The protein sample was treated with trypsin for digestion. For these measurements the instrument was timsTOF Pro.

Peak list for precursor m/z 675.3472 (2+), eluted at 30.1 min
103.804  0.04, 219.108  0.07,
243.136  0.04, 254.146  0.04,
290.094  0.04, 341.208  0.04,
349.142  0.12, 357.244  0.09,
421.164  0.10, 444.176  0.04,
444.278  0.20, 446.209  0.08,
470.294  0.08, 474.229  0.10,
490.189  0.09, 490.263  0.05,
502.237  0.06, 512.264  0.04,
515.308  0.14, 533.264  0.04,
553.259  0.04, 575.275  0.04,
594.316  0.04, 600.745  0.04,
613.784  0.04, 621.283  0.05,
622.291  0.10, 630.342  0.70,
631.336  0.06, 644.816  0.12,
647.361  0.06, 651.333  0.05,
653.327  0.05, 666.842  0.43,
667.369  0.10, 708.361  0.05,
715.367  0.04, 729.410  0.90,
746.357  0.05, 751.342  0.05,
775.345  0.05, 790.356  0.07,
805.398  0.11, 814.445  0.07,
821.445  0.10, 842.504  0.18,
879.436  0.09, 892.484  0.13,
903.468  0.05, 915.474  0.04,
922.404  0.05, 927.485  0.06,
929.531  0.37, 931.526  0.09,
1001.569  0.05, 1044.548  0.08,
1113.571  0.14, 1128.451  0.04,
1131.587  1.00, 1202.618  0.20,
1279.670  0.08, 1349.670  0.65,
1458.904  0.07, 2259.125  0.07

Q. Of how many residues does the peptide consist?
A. Length: 13 residues.

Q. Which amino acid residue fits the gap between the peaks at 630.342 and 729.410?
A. The peaks are 99.068 apart, matching valine (V) with residue mass 99.068.

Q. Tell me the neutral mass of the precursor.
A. The calculation (m/z − 1.00728) × 2 returns 1348.680 Da.

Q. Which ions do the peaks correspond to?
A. 219.11 -> b2, 290.09 -> internal SDS, 357.24 -> y3, 421.16 -> b4, 444.28 -> y4, 490.19 -> b5-H2O, 515.31 -> y5, 621.28 -> b6, 630.34 -> y6, 666.84 -> precursor-NH3++, 729.41 -> y7, 929.53 -> y9, 1044.55 -> y10, 1113.57 -> y11-H2O, 1131.59 -> y11, 1202.62 -> y12

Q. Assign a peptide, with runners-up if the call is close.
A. FASDSLVDASPLK - 0.99

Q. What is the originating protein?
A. 3-isopropylmalate dehydrogenase (PDIGIT_LOCUS9710, A0A9W4XT36), residues 109 to 121.

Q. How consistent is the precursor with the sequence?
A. Calculated m/z: 675.3510; error: -5.6 ppm.

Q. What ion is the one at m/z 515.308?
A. You are looking at y5 at m/z 515.308, which corresponds to the last 5 residues (ASPLK), charge 1+.